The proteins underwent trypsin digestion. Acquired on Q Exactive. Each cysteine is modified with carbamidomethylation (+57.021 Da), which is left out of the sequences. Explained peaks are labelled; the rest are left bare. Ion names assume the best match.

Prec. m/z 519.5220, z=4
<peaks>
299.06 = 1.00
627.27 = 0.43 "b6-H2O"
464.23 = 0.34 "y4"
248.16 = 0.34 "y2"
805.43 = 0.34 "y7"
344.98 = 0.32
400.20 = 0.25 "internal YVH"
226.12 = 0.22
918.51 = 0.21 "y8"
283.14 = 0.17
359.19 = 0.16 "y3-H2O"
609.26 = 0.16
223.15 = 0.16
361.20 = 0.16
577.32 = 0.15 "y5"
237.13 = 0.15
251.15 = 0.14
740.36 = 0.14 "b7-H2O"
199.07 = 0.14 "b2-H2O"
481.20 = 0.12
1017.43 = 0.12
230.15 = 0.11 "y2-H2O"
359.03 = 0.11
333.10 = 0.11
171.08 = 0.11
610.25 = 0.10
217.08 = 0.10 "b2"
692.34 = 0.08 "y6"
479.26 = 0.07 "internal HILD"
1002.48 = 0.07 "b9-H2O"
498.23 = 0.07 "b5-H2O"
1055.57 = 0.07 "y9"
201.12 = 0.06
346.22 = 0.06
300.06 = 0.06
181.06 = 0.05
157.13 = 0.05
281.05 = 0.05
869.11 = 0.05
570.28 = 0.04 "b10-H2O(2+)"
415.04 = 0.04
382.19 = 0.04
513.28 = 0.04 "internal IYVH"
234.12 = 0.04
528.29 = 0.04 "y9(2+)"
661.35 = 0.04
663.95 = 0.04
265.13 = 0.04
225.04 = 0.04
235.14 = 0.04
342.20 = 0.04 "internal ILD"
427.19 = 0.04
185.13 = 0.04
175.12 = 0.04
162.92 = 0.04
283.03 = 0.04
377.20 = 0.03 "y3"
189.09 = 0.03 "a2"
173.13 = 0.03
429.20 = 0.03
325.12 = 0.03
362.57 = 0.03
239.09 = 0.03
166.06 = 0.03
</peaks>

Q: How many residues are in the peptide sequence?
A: The peptide has 18 residues.

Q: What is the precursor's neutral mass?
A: Applying (m/z − 1.00728) × 4 yields 2074.059 Da.

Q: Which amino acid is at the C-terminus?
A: K (lysine).

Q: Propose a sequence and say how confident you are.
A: {"ESGNKEIYVHILDLSETK": "99%"}

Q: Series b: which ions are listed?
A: b2.

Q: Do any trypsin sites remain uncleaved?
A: Missed after K5; count 1.

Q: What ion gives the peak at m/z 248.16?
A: You are looking at y2 at m/z 248.16, which corresponds to the last 2 residues (TK), charge 1+.

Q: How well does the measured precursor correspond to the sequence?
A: Using the theoretical m/z of 519.5218, one obtains an error of +0.3 ppm.